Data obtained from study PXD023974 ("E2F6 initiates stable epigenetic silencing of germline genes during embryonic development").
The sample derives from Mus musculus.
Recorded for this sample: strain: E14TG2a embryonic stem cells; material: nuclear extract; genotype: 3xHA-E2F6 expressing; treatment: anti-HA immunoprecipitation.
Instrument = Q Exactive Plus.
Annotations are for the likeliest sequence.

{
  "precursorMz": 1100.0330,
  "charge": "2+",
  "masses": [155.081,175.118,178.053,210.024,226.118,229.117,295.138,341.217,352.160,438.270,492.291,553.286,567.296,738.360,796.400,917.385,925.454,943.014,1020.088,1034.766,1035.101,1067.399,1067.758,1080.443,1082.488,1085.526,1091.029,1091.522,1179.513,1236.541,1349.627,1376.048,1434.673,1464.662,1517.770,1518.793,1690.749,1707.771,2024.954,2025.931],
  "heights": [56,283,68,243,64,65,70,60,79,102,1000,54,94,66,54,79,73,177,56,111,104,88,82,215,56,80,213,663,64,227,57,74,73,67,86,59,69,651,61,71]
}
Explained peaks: nothing assigned
Hits: none found
Measured neutral mass: 2198.051 Da